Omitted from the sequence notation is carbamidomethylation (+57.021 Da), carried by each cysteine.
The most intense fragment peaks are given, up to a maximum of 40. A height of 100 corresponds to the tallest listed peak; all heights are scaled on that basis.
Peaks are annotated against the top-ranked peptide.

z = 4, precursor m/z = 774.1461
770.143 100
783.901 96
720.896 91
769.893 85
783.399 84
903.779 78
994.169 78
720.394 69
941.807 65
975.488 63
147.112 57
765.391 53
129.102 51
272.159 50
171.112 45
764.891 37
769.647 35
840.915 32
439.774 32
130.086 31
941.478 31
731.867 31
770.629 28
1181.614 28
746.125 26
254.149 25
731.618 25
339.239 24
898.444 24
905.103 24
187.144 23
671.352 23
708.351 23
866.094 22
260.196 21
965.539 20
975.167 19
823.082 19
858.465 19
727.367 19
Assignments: [(129.102, "y1-H2O"), (130.086, "y1-NH3"), (147.112, "y1"), (171.112, "b2"), (187.144, "y3++"), (254.149, "b3-H2O"), (260.196, "y2"), (272.159, "b3"), (731.618, "y24++++"), (731.867, "y24++++ 13C"), (764.891, "b13++"), (765.391, "b13++ 13C"), (769.647, "precursor-H2O++++"), (769.893, "precursor-NH3++++"), (770.143, "precursor-NH3++++ 13C"), (783.399, "y13++"), (783.901, "y13++ 13C"), (840.915, "y14++"), (903.779, "y22+++"), (941.478, "y23+++"), (941.807, "y23+++ 13C"), (965.539, "y8"), (994.169, "y25+++"), (1181.614, "y10")]
Possible identities:
- LGTINERPEFQKDPTWSETGDRYLLK (fairly high)
Modified residues: none; Elemental formula: C138H213N37O44; Monoisotopic mass: 3092.5567 Da; Mass error: -0.5 ppm; From protein: PAN2-PAN3 deadenylation complex subunit PAN3 (PAN3, Q58A45); Protein positions: 787-812; Species: Homo sapiens; Residues whose order the peaks leave open: N5-K12, P14-W16, S17-E18, T19-Y23

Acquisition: The material is from Homo sapiens. Conditions of this sample: extract: whole proteome; method: triplex SILAC (light/medium/heavy), basic reversed-phase fractionation, Q Exactive; silac mix: light lenalidomide 1 uM, medium lenalidomide 10 uM, heavy DMSO; fraction: 08. Proteolysis was carried out with trypsin. Peptides were fragmented with HCD.